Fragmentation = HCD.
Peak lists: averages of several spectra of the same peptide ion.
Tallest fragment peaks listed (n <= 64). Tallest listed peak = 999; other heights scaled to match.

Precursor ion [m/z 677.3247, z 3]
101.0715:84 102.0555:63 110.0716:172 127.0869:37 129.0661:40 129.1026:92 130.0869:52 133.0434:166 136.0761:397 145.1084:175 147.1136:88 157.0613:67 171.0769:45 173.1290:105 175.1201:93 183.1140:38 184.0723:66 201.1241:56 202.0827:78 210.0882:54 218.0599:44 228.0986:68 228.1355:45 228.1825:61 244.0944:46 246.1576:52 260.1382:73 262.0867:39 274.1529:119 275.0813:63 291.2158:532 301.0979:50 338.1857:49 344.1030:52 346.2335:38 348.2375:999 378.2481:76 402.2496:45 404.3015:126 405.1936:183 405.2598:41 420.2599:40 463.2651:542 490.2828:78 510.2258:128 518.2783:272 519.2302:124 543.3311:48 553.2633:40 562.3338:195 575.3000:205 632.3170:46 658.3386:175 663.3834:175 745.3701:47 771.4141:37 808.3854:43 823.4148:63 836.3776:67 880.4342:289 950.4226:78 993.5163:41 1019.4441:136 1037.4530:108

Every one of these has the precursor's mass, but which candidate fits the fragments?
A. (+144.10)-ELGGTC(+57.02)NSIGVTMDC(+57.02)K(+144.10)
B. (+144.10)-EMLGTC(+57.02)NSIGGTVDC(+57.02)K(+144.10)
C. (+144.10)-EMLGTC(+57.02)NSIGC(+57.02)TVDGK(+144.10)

Best fit: C
Compare the matched b and y ions: 2 for A, 11 for B and 15 for C.

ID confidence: 99%
Fragment matches: 102.0555 -> imm. E | 133.0434 -> imm. C(cam) | 145.1084 -> tag ion | 173.1290 -> int(SI-CO) | 183.1140 -> int(SI-H2O) | 184.0723 -> int(NS-H2O) | 201.1241 -> int(SI) | 202.0827 -> int(NS) | 218.0599 -> int(GC(+57.02)) | 246.1576 -> a1 | 262.0867 -> int(TC(+57.02)) | 274.1529 -> b1 | 275.0813 -> int(C(+57.02)N) | 291.2158 -> y1 | 348.2375 -> y2 | 405.1936 -> b2 | 463.2651 -> y3 | 490.2828 -> a3 | 518.2783 -> b3 | 562.3338 -> y4 | 575.3000 -> b4 | 658.3386 -> b5-H2O | 663.3834 -> y5 | 808.3854 -> a6 | 823.4148 -> y6 | 836.3776 -> b6 | 880.4342 -> y7 | 950.4226 -> b7 | 993.5163 -> y8 | 1019.4441 -> b8-H2O | 1037.4530 -> b8